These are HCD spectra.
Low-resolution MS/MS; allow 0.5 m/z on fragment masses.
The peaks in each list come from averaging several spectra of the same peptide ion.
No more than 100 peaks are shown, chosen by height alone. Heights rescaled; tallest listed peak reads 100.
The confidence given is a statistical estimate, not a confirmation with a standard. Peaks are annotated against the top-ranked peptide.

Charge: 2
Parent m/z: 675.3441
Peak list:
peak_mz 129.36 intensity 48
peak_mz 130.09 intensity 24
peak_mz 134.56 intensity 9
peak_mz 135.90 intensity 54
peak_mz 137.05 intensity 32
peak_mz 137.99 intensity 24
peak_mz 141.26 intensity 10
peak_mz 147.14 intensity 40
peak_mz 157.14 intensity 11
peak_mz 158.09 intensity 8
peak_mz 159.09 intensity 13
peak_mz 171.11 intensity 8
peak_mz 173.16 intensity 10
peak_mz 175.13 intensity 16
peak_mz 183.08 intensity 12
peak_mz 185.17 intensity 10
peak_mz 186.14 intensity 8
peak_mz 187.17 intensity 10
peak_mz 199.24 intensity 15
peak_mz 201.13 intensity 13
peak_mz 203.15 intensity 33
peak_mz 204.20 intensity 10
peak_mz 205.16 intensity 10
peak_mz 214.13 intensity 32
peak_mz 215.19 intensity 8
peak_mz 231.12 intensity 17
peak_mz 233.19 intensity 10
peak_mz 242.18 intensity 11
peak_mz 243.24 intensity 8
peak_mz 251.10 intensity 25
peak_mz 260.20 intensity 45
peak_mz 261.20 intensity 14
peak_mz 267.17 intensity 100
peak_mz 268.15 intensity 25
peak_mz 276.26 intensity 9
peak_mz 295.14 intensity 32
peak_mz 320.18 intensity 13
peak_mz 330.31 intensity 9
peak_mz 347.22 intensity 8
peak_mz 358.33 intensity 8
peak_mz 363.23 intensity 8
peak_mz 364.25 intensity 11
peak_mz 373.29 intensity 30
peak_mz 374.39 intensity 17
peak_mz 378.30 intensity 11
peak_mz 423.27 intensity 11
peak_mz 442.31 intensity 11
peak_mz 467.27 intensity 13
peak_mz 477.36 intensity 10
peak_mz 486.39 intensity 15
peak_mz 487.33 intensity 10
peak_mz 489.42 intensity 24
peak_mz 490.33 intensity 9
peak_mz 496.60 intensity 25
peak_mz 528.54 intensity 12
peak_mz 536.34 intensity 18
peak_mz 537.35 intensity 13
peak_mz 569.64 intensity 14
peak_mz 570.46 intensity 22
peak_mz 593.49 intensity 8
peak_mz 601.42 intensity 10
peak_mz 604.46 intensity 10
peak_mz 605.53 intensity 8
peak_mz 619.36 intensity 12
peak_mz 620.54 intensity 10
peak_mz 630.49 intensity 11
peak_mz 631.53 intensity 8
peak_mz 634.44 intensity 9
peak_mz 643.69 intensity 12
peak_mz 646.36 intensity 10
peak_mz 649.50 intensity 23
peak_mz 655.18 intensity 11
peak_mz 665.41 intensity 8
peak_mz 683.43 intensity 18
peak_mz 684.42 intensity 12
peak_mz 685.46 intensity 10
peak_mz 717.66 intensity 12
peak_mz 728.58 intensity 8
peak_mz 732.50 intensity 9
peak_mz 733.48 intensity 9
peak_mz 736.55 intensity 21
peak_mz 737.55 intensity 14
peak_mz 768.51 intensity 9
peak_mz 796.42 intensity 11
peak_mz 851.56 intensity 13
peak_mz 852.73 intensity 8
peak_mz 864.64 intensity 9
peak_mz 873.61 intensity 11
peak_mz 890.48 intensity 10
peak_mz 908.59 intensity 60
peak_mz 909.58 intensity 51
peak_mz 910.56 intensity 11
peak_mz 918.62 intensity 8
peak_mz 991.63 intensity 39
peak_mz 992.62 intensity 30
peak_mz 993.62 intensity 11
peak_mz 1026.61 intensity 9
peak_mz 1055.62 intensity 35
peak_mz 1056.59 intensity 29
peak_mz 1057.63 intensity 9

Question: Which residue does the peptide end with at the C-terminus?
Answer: That is lysine (K).

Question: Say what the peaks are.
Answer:
147.14  y1 +K
260.20  y2 +L
373.29  y3 +I
486.39  y4 +I
649.50  y5 +Y
736.55  y6 +S
851.56  y7 +D
908.59  y8 +G
1055.62  y9 +M[Oxidation]
295.14  b2 +FF
442.31  b3 +M[Oxidation]
130.09  y1-NH3
267.17  a2
852.73  y7 13C
1056.59  y9 13C

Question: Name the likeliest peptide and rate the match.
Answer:
1) FFM[Oxidation]GDSYIILK	confident

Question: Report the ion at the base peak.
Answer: The m/z 267.17 peak is a2, meaning the first 2 residues (FF), charge 1+, minus CO.

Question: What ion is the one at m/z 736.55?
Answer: You are looking at y6 at m/z 736.55, which corresponds to the last 6 residues (SYIILK), charge 1+.

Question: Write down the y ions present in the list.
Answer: y1, y2, y3, y4, y5, y6, y7, y8 and y9.